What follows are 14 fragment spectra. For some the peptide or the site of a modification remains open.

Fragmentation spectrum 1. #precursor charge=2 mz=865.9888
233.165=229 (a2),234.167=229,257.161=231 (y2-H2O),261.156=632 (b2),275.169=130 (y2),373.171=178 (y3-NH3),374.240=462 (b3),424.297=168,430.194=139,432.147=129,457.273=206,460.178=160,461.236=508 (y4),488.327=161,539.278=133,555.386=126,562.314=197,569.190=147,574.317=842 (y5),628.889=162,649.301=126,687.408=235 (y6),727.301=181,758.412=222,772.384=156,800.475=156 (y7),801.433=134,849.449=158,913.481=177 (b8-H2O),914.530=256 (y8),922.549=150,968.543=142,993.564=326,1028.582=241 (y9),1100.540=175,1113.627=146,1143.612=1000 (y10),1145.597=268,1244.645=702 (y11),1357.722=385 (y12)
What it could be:
  IFLLTN(+0.98)NNLLLADQK, 0.85
  IFLLTNN(+0.98)NLLLADQK, 0.10
Modified residues: deamidation on N6
Error: +0.9 ppm
Neutral mass: 1729.963 Da

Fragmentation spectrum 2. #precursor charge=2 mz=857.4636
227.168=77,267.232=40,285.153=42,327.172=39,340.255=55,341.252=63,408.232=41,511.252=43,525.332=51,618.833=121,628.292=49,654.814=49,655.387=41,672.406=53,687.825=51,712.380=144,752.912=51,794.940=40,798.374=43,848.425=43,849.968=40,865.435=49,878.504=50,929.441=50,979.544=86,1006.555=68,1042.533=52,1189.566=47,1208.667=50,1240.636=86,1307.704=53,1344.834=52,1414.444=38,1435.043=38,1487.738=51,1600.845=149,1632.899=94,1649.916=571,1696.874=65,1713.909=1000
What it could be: no confident match
Neutral mass: 1712.913 Da

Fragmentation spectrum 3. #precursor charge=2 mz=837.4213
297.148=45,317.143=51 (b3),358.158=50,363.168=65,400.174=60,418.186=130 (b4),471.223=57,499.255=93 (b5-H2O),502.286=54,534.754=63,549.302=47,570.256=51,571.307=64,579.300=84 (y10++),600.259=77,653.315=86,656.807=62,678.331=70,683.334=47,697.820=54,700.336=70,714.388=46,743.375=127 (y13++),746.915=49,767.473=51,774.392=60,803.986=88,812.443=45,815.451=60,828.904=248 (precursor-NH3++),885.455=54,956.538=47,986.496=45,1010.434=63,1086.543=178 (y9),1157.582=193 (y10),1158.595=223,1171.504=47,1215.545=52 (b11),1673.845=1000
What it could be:
  TSQTVATFLDELAQK plus a sodium ion in place of a proton (+21.982 Da), site not determined, 0.40
Neutral mass: 1672.828 Da

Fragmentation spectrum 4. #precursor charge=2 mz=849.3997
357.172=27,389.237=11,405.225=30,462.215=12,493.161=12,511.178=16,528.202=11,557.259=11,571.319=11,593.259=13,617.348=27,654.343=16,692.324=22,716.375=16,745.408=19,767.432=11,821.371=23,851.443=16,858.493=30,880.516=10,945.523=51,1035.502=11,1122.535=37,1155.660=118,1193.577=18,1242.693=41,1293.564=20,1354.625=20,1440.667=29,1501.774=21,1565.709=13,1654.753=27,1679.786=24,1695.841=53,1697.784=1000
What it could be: unassigned
Neutral mass: 1696.785 Da

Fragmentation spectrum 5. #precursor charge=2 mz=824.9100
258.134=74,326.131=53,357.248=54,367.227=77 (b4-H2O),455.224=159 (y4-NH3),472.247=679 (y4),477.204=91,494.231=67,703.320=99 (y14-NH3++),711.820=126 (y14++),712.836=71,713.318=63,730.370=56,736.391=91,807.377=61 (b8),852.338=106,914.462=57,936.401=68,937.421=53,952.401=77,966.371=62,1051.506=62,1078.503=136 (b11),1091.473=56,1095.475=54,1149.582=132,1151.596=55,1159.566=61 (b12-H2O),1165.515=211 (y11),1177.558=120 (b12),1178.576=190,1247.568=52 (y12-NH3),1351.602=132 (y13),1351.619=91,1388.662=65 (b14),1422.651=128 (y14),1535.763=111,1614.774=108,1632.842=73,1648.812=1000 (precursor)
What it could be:
  LIASVADDEAAVPNNK plus a sodium ion in place of a proton (+21.982 Da), site not determined, 0.40
Neutral mass: 1647.805 Da

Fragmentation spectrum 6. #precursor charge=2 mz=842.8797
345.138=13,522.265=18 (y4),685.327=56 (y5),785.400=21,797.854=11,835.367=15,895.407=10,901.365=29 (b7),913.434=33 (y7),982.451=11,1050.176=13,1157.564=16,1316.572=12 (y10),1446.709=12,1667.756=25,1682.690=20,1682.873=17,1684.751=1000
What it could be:
  C(+39.99)PKC(+57.02)DKEVYFAER, 0.40
Neutral mass: 1683.745 Da

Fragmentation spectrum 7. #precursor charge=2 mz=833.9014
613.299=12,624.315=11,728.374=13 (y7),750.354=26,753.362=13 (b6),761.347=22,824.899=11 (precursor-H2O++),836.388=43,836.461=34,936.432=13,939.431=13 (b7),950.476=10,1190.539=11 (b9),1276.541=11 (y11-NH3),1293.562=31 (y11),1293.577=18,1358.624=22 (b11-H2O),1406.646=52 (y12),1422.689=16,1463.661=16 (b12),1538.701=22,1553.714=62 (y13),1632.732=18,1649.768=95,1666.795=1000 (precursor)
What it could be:
  IFINNEWHNSVSGK plus a sodium ion in place of a proton (+21.982 Da), site not determined, 0.90
Neutral mass: 1665.788 Da

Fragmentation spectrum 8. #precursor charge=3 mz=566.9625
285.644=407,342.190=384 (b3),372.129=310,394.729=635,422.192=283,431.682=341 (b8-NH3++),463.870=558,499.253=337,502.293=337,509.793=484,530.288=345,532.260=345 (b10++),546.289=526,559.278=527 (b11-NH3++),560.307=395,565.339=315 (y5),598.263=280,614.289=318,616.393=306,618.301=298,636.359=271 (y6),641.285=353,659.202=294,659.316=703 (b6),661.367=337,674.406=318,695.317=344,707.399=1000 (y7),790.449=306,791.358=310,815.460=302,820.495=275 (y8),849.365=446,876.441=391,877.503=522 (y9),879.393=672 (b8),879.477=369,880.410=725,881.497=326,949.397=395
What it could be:
  RANN(+0.98)TTYGLAAGLFTK, 0.50
  RAN(+0.98)NTTYGLAAGLFTK, 0.35
Neutral mass: 1697.866 Da

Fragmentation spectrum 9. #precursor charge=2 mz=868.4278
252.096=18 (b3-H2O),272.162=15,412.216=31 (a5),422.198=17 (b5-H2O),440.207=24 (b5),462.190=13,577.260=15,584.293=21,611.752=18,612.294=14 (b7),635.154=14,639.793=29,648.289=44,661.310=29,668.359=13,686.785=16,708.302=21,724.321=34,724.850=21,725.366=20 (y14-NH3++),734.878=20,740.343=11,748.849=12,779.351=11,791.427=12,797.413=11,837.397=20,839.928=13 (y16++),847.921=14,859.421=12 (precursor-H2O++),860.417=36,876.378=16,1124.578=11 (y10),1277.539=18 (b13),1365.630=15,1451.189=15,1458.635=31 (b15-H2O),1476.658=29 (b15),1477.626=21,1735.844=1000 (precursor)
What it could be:
  GPDGLTALEATDNQAIK and a sodium ion in place of a proton (+21.982 Da), position not fixed by the fragments, 0.40
Neutral mass: 1734.841 Da

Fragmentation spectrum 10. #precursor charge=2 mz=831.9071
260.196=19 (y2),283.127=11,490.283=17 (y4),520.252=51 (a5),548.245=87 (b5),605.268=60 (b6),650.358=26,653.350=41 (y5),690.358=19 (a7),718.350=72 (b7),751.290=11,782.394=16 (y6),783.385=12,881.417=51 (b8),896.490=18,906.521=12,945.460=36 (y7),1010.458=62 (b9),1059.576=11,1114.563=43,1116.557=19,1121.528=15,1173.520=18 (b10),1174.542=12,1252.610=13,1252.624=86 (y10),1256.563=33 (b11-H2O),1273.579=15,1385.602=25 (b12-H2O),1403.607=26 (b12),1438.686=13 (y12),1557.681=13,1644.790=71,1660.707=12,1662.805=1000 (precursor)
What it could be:
  E(-18.01)LGEHGLYEYTELK, 0.80
  ELGE(-18.01)HGLYEYTELK, 0.05
Neutral mass: 1661.800 Da

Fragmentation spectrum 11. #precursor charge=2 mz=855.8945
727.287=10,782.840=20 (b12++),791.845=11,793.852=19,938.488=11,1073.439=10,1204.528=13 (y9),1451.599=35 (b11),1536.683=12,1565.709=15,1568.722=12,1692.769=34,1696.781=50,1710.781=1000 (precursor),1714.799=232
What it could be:
  YSQKEDKYEEEIK plus a sodium ion in place of a proton (+21.982 Da), site not determined, 0.40
Neutral mass: 1709.774 Da

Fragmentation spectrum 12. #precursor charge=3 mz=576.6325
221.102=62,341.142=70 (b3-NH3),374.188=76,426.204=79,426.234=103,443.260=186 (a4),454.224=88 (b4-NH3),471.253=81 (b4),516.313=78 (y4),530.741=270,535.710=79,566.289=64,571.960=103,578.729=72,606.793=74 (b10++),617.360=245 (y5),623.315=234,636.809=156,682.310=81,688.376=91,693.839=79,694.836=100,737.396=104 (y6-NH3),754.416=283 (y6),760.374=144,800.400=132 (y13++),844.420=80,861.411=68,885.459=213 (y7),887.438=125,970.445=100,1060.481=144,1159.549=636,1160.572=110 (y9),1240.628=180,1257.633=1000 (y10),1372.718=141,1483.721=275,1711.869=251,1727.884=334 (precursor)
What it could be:
  KN(+0.98)NIPFQMHTVELR, 0.80
  KNN(+0.98)IPFQMHTVELR, 0.15
Neutral mass: 1726.876 Da

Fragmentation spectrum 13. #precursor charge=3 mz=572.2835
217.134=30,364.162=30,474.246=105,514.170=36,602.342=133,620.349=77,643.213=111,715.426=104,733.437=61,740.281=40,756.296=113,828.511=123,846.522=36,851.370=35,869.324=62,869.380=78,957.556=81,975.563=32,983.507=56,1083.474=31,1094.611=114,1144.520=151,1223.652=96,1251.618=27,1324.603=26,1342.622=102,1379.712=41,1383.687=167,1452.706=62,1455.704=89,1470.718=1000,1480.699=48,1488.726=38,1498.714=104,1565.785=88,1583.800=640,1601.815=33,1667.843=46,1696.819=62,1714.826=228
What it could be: no reliable match
Neutral mass: 1713.829 Da

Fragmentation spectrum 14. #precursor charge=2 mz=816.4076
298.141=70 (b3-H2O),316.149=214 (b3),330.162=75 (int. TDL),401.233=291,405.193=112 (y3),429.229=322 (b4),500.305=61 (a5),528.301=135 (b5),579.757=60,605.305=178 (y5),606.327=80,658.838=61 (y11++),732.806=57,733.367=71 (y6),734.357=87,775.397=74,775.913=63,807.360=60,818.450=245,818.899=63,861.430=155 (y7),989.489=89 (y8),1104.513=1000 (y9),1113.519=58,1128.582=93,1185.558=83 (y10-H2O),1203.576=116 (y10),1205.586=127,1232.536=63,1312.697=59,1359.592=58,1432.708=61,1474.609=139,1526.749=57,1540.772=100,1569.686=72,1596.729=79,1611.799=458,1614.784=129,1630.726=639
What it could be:
  VTDLVN(+0.98)QQQSLEEK, 0.98
Modified residues: deamidation on N6
Error: -2.7 ppm
Neutral mass: 1630.801 Da

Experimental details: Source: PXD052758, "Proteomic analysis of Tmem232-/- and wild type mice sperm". The sample was obtained from Mus musculus. Proteins were proteolysed with trypsin. Instrument of acquisition: timsTOF Pro. Charge deconvolution was applied to those fragments whose charge was readable.